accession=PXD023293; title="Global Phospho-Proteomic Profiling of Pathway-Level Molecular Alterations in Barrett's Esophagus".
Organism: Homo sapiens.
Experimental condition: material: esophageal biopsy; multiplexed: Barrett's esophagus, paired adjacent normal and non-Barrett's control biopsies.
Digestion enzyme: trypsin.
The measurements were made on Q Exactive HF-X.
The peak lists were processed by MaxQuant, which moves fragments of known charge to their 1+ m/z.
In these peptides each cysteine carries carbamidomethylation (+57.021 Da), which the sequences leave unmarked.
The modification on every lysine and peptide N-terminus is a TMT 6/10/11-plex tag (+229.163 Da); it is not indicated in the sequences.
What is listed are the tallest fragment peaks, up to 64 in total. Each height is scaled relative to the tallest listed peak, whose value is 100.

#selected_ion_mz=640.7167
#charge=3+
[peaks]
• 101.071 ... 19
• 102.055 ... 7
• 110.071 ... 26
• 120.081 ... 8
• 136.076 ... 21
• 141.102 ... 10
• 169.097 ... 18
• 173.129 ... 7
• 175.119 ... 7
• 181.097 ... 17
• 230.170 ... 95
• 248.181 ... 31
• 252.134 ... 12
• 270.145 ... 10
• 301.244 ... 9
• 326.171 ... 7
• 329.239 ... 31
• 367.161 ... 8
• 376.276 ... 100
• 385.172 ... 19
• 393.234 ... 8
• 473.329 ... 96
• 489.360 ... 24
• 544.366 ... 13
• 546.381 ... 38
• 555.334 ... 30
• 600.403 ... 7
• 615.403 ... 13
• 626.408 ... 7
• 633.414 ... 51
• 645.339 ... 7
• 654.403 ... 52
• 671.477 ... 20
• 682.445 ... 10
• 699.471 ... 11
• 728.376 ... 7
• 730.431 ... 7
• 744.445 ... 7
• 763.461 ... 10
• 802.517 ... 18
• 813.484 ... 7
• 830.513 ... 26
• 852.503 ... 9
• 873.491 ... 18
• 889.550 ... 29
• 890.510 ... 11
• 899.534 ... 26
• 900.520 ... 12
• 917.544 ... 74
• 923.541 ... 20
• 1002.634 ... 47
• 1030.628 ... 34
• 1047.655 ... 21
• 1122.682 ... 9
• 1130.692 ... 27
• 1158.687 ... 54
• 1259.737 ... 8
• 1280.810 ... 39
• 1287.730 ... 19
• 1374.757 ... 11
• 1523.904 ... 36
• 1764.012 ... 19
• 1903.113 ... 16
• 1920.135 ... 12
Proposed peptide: RLTVMSLQESGLK
Confidence: high, 99%
Modifications: only the fixed ones
Chemical formula: C78[13C]8H152N20[15N]2O24S
Monoisotopic mass: 1919.1280 Da
Precursor mass error: +0.2 ppm
Explained intensity: 56%
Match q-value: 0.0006
Source protein: Filamin-B (FLNB, O75369)
Residues: 2289-2301
Species: Homo sapiens
Precursor neutral mass: 1919.128 Da
Peaks accounted for:
immonium Q	101.071
immonium E	102.055
cleaved tag	230.170
y1	376.276
y2	489.360
y3	546.381
b3	600.403
y4-18	615.403
y4	633.414
a4	671.477
b4-17	682.445
b4	699.471
y5-18	744.445
a5	802.517
b5-17	813.484
b5	830.513
y6-17	873.491
a6	889.550
y6	890.510
b6-18	899.534
b6-17	900.520
b6	917.544
a7	1002.634
b7	1030.628
a8	1130.692
b8	1158.687
a9	1259.737
b9	1287.730
b10	1374.757
parent	1920.135